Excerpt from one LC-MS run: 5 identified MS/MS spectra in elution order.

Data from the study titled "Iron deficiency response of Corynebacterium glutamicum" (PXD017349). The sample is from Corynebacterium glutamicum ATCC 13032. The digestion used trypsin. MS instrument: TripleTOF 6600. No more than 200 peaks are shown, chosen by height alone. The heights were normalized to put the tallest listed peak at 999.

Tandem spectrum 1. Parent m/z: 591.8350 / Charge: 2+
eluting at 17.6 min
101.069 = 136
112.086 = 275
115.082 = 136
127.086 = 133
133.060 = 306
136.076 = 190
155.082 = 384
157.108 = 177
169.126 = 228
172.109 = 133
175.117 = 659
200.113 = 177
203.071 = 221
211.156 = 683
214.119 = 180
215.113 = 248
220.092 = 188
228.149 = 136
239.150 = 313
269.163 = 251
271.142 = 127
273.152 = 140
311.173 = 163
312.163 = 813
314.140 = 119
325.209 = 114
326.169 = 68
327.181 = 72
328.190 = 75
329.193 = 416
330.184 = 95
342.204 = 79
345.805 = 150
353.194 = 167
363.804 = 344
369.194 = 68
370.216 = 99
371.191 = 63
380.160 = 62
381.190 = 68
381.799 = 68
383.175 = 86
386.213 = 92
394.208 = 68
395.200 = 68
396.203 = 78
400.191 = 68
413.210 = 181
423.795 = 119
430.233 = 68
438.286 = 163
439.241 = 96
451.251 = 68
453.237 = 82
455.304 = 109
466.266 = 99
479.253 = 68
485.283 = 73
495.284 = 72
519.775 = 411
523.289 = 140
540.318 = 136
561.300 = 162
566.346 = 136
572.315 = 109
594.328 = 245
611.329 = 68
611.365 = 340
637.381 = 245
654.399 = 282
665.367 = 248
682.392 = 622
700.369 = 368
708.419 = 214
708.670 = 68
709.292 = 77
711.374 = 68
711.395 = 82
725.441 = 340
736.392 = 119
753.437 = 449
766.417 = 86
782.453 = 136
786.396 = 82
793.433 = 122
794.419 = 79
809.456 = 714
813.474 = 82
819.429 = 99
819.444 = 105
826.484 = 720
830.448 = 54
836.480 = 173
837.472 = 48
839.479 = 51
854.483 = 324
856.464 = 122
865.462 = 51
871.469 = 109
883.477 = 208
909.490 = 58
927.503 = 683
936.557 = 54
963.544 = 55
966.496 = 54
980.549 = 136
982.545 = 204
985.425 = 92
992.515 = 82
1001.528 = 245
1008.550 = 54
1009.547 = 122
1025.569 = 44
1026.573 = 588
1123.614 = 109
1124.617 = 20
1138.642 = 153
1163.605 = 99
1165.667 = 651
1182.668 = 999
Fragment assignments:
  175.12 y1
  329.19 y3
  430.23 y4
  572.32 y6
  700.37 y8
  927.50 y11
  1026.57 y12
  370.22 b4
  540.32 b6
  611.37 b7
  682.39 b8
  753.44 b9
  854.48 b10
  1008.55 b12
  157.11 y1-H2O
  215.11 y2-NH3
  312.16 y3-NH3
  413.21 y4-NH3
  909.49 y11-H2O
  1009.55 y12-NH3
  239.15 b2-NH3
  353.19 b4-NH3
  523.29 b6-NH3
  594.33 b7-NH3
  665.37 b8-NH3
  836.48 b10-H2O
  837.47 b10-NH3
  725.44 a9
  826.48 a10
  1182.67 p
  214.12 internal-VGG
  271.14 internal-GAAA
  112.09 R-NH3 immonium
Call: RVGGIGAAATPGR
Match confidence: confident, 99%
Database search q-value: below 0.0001 | Protein's organism: Corynebacterium glutamicum | Neutral mass: 1181.655 Da | Residues whose order the peaks leave open: P11-G12

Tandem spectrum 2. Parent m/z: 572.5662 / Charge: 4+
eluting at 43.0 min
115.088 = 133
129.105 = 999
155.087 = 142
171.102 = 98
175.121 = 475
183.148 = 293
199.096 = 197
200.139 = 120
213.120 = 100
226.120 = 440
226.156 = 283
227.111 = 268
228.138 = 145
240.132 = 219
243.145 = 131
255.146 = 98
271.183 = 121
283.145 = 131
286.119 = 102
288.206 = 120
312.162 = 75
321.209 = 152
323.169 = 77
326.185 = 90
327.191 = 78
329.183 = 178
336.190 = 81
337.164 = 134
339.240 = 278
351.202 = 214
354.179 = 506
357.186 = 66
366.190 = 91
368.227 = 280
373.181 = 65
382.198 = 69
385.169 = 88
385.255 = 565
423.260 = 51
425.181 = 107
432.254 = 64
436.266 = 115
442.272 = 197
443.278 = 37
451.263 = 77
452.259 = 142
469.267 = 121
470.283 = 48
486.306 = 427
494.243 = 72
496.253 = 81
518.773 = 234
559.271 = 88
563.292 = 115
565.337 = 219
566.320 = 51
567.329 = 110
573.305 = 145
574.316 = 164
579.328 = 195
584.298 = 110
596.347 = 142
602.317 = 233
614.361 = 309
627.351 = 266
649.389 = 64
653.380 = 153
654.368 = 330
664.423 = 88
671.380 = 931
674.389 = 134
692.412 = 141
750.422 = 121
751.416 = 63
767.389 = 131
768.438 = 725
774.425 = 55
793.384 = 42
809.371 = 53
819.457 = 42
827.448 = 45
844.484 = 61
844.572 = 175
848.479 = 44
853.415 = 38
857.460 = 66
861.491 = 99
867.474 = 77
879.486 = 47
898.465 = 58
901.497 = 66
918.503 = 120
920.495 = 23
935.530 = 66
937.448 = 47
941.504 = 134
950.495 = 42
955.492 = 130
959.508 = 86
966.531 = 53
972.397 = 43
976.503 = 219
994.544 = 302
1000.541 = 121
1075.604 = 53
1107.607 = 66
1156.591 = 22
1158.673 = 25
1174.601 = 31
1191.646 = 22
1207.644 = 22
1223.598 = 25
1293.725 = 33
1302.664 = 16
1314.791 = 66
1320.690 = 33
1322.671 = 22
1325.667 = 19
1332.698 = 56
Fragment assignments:
  175.12 y1
  288.21 y2
  385.26 y3
  486.31 y4
  614.36 y5
  671.38 y6
  336.19 y6 2+
  768.44 y7
  994.54 y9
  1107.61 y10
  200.14 b2
  329.18 b3
  602.32 b6
  955.49 b9
  1293.73 b12
  1000.54 b19 2+
  368.23 y3-NH3
  596.35 y5-H2O
  653.38 y6-H2O
  654.37 y6-NH3
  750.42 y7-H2O
  751.42 y7-NH3
  879.49 y8-H2O
  976.50 y9-H2O
  312.16 b3-NH3
  584.30 b6-H2O
  339.24 internal-PKL
  354.18 internal-PQQ
  565.34 internal-PKLPE
  579.33 internal-PQQPK
  692.41 internal-PQQPKL
Call: AKESSVPQQPKLPEPGQTPIR
Match confidence: confident, 99%
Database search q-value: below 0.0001 | Protein's organism: Corynebacterium glutamicum | Neutral mass: 2286.236 Da | Residues whose order the peaks leave open: A1-K2, S4-V6, P7-Q9, P10-K11, P13-E14

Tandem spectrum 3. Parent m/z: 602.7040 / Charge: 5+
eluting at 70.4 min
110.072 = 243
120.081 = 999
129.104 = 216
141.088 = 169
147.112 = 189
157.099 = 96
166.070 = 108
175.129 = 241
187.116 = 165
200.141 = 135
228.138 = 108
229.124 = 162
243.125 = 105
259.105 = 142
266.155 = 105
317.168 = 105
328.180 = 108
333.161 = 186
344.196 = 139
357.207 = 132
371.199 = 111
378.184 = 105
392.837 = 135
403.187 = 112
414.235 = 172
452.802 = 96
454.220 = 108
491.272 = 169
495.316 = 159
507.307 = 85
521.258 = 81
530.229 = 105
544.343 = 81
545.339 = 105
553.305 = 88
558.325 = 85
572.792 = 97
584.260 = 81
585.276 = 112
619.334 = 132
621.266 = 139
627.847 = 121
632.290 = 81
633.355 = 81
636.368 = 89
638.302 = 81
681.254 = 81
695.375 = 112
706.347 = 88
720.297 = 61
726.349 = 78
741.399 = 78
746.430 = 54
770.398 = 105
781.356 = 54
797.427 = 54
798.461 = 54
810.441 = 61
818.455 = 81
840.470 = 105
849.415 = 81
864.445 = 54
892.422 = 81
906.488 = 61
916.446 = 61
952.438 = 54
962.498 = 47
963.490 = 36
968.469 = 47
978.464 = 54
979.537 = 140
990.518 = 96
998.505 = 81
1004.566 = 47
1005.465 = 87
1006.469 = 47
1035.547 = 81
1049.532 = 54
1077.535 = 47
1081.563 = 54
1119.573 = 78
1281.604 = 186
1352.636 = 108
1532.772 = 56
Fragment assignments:
  147.11 y1
  636.37 y5
  840.47 y7
  998.51 y9
  1281.60 b10
  1352.64 b11
  726.35 b12 2+
  849.42 b14 2+
  619.33 y5-NH3
  259.11 b2-NH3
  632.29 b10-H2O 2+
  1532.77 b13-H2O
  110.07 H immonium
  120.08 F immonium
Call: M(ox)KKDIHPDYHAVVFQDAGTGFQFLTK
Match confidence: fairly confident, 90%
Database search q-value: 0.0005 | Protein's organism: Corynebacterium glutamicum | Neutral mass: 3008.484 Da | Residues whose order the peaks leave open: M1-H10, V13-F14, Q15-A17, G18-T19, G20-F21, Q22-T25

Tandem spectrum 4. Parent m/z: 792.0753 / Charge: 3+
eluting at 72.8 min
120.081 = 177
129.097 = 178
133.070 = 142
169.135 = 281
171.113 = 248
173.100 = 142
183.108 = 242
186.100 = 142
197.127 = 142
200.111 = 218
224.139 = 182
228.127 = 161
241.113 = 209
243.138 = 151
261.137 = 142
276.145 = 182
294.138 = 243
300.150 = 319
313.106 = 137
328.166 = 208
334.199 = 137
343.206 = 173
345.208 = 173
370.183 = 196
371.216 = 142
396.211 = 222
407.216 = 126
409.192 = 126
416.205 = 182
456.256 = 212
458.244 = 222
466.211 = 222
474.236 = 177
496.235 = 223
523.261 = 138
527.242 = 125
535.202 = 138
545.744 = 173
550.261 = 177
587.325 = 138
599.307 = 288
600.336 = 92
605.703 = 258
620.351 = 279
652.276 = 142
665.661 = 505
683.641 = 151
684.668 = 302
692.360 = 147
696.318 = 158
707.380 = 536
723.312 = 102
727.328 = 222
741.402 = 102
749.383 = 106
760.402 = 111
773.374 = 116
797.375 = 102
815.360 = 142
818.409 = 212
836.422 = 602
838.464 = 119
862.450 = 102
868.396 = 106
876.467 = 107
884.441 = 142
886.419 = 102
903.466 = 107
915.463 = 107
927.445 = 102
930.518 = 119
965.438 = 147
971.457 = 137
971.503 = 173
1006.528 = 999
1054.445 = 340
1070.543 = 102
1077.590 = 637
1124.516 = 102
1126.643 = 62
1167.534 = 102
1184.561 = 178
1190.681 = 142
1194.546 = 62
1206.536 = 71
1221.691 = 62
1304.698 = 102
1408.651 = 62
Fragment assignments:
  620.35 y6
  707.38 y7
  836.42 y8
  1006.53 y10
  1077.59 y11
  1304.70 y13
  760.40 y16 2+
  599.31 b7
  1070.54 b13
  1184.56 b14
  818.41 y8-H2O
  587.33 y12-NH3 2+
  527.24 b13-NH3 2+
  1167.53 b14-NH3
  120.08 F immonium
Call: GGGKADLAQGSGANIAGLESAFGAVR
Match confidence: fairly confident, 90%
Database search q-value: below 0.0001 | Protein's organism: Corynebacterium glutamicum | Neutral mass: 2373.204 Da | Residues whose order the peaks leave open: G1-L7, A8-G10, S11-A13, G17-L18, A21-R26

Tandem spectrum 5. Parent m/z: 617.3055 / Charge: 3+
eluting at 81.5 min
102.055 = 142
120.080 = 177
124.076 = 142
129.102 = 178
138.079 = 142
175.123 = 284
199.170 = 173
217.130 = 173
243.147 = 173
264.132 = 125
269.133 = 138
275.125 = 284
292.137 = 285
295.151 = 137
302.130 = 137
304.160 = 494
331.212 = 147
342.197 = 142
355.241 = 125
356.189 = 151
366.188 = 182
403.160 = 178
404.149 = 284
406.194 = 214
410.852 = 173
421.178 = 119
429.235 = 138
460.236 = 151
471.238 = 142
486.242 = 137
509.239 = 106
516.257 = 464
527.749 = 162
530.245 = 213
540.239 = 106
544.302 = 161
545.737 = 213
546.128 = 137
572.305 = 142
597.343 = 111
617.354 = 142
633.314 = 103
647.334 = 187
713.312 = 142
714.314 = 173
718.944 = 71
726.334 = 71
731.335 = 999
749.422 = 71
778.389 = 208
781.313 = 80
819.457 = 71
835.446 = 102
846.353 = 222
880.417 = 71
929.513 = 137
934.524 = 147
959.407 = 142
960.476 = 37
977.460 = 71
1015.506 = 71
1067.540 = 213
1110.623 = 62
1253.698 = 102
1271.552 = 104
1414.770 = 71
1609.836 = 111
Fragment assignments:
  175.12 y1
  304.16 y2
  731.34 y6
  846.35 y7
  421.18 b3
  778.39 b6
  713.31 y6-H2O
  714.31 y6-NH3
  403.16 b3-H2O
  404.15 b3-NH3
  516.26 b4-H2O
  264.13 a2
  102.06 E immonium
Call: QYELMIILDPSQDER
Match confidence: fairly confident, 90%
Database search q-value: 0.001 | Protein's organism: Corynebacterium glutamicum | Neutral mass: 1848.895 Da | Residues whose order the peaks leave open: Q1-E3, L4-I6, P10-D13